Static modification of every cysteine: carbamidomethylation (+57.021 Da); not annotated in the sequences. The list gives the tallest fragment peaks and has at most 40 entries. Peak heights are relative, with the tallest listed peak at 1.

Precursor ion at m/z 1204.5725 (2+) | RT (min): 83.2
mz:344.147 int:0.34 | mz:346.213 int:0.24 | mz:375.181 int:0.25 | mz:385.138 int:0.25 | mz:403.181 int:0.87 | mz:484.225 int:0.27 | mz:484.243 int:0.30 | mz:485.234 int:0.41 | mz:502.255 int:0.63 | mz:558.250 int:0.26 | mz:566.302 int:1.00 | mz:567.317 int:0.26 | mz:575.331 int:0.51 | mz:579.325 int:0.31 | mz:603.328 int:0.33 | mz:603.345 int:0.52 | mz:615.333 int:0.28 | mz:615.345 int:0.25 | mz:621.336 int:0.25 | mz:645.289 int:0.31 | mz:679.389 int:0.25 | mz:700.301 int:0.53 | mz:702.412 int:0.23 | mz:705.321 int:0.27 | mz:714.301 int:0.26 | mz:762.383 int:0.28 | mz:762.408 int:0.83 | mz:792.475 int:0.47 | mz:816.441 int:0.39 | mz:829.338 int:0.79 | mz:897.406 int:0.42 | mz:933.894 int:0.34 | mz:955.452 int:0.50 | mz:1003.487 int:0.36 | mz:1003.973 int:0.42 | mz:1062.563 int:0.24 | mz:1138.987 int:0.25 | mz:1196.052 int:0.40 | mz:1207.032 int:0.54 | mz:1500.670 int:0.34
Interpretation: no peptide assigned

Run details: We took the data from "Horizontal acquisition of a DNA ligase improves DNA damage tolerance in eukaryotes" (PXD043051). The sample under study is from Adineta vaga. Experimental condition: material: whole animal soluble protein extract. Proteins were proteolysed with trypsin. For these measurements the instrument was timsTOF Pro.